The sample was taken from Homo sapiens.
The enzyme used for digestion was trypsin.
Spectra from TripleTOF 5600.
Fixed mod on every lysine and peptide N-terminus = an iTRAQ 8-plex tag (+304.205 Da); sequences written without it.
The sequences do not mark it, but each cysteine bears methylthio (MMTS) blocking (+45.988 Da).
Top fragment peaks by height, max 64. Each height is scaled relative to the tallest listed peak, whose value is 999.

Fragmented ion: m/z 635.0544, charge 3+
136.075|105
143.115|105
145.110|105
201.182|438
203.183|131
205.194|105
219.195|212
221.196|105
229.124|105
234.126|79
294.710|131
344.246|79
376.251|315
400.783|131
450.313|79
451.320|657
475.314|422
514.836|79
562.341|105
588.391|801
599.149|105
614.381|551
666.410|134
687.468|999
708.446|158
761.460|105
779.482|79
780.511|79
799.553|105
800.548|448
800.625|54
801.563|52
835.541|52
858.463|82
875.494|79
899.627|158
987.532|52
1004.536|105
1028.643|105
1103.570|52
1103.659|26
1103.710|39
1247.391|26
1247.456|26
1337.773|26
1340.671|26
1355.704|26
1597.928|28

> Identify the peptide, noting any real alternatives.
AVIVLVENFYK
Estimated confidence: firm, 99%

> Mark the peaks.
{"136.08": "imm. Y", "376.25": "b1", "451.32": "y1", "475.31": "b2", "614.38": "y2", "687.47": "b4", "761.46": "y3", "800.55": "b5", "858.46": "y4-NH3", "875.49": "y4", "899.63": "b6", "1004.54": "y5"}

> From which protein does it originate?
Protein S100-A16 (S100A16, Q96FQ6), residues 11 to 21.

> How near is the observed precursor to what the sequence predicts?
The calculated m/z is 635.0553, so the error is -1.4 ppm.

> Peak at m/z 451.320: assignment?
That peak, m/z 451.320, is y1: the last residue (K), charge 1+.